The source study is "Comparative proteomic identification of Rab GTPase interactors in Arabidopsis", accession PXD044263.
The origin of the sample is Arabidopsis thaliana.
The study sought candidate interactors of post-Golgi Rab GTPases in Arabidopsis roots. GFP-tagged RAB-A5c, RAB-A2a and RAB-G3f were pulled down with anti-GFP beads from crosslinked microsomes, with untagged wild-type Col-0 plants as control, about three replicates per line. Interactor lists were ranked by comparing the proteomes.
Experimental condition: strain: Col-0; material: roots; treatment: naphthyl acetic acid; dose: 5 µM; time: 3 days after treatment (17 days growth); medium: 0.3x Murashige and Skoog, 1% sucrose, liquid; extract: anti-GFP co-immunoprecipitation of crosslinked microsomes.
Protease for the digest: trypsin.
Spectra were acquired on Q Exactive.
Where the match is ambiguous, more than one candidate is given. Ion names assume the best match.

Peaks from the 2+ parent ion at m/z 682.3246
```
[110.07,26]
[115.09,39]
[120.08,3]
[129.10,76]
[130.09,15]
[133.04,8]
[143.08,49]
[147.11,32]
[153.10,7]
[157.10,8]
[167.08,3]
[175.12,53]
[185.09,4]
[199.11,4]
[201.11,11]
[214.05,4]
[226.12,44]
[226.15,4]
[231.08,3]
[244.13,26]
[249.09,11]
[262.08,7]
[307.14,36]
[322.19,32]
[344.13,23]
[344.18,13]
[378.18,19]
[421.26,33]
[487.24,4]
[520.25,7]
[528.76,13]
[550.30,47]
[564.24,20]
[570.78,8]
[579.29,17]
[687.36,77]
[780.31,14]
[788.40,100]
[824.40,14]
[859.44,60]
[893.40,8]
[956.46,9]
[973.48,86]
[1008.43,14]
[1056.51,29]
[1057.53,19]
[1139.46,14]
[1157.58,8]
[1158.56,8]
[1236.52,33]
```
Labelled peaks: y1 (175.12); y2 (322.19); y3 (421.26); y4 (550.30); y5 (687.36); y6 (788.40); y7 (859.44); y8 (973.48); y8²⁺ (487.24); b2 (143.08); b3 (244.13); y8-NH3 (956.46); y10-CH4SO (1157.58); b3-H2O (226.12); a2 (115.09); TM[+15.9949]-H2O internal (231.08); TM[+15.9949] internal (249.09); M[+15.9949]N internal (262.08); H immonium (110.07); F immonium (120.08)
Possible sequences:
  AATM[+15.9949]NATHEVFR [99%]
Chemical formula: C57H90N18O19S
Calculated mass: 1362.6350 Da
Share of listed intensity explained: 60%
Residues the ladder does not order: none
Probable co-eluting peptide: KPMDLSEGEAC[+57.0215]K/2 at m/z 682.81, with y1 (147.11); b2 (226.15); y2 (307.14); y3 (378.18); y5 (564.24); y9 (1008.43); y10 (1139.46); y11 (1236.52)